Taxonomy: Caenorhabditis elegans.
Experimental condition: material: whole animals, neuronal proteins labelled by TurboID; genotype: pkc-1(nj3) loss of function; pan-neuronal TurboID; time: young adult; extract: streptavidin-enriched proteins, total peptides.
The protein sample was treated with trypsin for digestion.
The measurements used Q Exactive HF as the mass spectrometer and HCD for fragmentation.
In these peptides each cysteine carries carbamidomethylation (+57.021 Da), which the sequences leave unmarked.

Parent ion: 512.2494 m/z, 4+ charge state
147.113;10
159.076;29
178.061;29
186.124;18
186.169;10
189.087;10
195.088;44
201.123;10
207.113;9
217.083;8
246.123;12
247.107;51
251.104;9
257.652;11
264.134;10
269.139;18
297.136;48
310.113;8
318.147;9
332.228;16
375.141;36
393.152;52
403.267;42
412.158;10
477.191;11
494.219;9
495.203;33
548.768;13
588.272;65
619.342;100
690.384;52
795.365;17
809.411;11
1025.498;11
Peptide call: QYASDKVSAAGDYASEAGKK
ID confidence: 90%
Modified residues: none
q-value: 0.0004
From protein: Plant Late Embryo Abundant (LEA) related (lea-1, H2FLL1)
Protein's organism: Caenorhabditis elegans
Order taken from the database: Q1-A9, G11-Y13, S15-E16, G18-K19
Fragment matches: {"147.113": "y1", "257.652": "y5-H2O 2+", "264.134": "a2", "332.228": "y3", "403.267": "y4", "548.768": "y11 2+", "588.272": "b12-H2O 2+", "619.342": "y6", "690.384": "y7", "1025.498": "y10"}